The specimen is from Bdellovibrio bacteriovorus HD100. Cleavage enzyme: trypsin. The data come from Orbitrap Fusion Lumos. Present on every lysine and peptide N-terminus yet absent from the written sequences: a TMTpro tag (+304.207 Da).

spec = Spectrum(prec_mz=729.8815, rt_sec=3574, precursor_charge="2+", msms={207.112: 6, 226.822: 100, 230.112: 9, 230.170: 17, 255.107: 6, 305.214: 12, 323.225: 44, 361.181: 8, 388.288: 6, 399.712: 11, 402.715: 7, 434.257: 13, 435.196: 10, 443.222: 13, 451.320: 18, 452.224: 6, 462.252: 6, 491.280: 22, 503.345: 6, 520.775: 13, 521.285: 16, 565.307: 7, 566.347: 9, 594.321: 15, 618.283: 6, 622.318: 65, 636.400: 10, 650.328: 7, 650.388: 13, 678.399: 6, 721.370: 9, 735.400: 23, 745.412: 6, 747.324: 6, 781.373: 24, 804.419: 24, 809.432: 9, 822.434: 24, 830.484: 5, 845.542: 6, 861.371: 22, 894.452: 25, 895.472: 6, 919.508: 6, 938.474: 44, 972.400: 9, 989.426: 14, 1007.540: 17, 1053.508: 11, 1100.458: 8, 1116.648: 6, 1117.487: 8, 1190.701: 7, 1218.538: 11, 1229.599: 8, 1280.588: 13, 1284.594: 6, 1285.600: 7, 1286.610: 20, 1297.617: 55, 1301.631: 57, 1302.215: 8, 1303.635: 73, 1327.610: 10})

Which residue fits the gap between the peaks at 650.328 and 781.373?
The spacing comes out at 131.045. That corresponds to methionine (M), residue mass 131.040.

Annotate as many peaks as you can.
452.224: y3, 565.307: y4, 678.399: y5, 809.432: y6, 938.474: y7, 1053.508: y8, 521.285: b2, 650.328: b3, 781.373: b4, 894.452: b5, 1007.540: b6, 435.196: y3-NH3, 721.370: precursor-NH3++, 305.214: tag ion

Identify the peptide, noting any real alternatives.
{"TDEMLIYNR": "near certain, 99%"}

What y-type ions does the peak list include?
y3, y4, y5, y6, y7 and y8.